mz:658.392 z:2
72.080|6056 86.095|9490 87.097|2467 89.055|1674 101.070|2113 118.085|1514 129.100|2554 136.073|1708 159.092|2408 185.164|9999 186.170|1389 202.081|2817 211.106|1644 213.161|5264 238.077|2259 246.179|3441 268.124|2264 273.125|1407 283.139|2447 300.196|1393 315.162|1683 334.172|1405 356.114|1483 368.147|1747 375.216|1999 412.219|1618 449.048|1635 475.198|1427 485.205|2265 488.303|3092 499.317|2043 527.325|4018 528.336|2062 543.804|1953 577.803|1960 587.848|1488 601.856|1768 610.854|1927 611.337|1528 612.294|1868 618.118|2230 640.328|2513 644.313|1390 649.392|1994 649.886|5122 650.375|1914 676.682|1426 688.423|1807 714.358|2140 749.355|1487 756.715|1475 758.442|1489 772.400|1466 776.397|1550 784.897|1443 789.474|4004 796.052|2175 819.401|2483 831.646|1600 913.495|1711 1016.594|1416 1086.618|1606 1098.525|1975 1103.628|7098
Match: LVSNLTSIIEVK
Match confidence: strong
Mods: none; Molecular formula: C59H106N14O19; Calculated mass: 1314.7759 Da; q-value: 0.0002; Protein: Protein INVOLVED IN DE NOVO 2 (L484_011413, W9S8M7); Neutral mass: 1314.769 Da
What each peak is: 72.080 Imm-V; 86.095 Imm-L/I; 185.164 a2; 202.081 internal SN; 213.161 b2; 246.179 y2; 300.196 b3; 488.303 y4; 527.325 b5; 543.804 y10-NH3^2+; 601.856 y11^2+; 611.337 b6-NH3; 649.392 parent-H2O^2+; 649.886 parent-NH3^2+; 688.423 y6; 789.474 y7; 1016.594 y9; 1086.618 y10-NH3; 1103.628 y10

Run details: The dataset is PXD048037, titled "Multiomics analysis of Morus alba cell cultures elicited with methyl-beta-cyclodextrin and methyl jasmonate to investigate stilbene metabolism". Sample source (organism): Morus alba. Lyophilized cells washed, phenol protein extraction, methanol/ammonium acetate precipitation, trypsin digestion, C18 cleanup; Agilent 1290 UHPLC with AdvanceBio Peptide mapping column, 3-40% ACN gradient, 6550 iFunnel Q-TOF, Auto MS/MS top 20, label-free. Sample conditions: material: suspension culture cells; extract: total protein, phenol extraction, tryptic digest. Digested with trypsin. The measurements used 6550 iFunnel Q-TOF LC/MS as the mass spectrometer and CID for fragmentation.